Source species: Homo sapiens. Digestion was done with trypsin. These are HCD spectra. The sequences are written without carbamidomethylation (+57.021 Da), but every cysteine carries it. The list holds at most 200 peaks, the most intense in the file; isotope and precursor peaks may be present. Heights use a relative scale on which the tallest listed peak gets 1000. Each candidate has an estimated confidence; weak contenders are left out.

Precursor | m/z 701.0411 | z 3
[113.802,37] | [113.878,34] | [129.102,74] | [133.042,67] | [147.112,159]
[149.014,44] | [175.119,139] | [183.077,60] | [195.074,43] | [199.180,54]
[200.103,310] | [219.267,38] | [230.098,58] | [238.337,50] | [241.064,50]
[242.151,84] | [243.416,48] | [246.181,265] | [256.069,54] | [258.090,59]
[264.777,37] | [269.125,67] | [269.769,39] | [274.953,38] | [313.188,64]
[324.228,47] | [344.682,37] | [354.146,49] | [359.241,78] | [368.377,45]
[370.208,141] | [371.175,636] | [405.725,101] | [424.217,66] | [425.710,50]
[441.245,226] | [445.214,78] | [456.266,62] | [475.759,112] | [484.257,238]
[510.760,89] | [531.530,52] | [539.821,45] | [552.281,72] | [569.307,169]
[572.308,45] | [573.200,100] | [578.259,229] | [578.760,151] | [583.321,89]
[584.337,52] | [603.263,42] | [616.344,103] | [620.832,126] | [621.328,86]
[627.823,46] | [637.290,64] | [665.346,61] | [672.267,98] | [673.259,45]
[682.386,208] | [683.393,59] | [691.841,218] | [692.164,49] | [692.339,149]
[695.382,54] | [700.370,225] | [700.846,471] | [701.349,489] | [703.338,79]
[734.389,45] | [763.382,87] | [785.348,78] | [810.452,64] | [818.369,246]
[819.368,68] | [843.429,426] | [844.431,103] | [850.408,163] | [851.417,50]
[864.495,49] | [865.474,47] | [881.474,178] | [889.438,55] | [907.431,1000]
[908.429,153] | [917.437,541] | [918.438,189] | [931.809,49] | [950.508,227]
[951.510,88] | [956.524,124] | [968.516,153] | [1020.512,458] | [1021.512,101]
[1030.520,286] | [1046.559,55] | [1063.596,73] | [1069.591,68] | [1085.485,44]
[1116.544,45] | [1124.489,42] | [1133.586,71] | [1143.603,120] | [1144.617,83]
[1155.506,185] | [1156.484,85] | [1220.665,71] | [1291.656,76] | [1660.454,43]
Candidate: AQLQQIQASLLGSM[+15.9949]EQALR
Confidence: firm
Modifications: oxidation on M14; Elemental formula: C88H153N27O30S; Matched intensity: 39%; Backbone bonds with an ion: 15 of 18; Neutral mass: 2100.101 Da; Order not shown by the fragments: A1-Q2, E15-Q16, A17-L18
Explained peaks: 175.119 -> y1, 183.077 -> b2-NH3, 200.103 -> b2, 313.188 -> b3, 359.241 -> y3, 370.208 -> internal QLQ, 424.217 -> b4-NH3, 425.710 -> y7²⁺, 441.245 -> b4, 445.214 -> y8-H2O²⁺, 510.760 -> y9²⁺, 552.281 -> b5-NH3, 569.307 -> b5, 616.344 -> y5, 682.386 -> b6, 683.393 -> b6 M+1, 763.382 -> y6, 810.452 -> b7, 843.429 -> y8-CH4SO, 844.431 -> y8-CH4SO M+1, 850.408 -> y7, 851.417 -> y7 M+1, 881.474 -> b8, 907.431 -> y8, 908.429 -> y8 M+1, 950.508 -> b9-H2O, 951.510 -> b9-H2O M+1, 968.516 -> b9, 1020.512 -> y9, 1021.512 -> y9 M+1, 1063.596 -> b10-H2O, 1133.586 -> y10, 1291.656 -> y12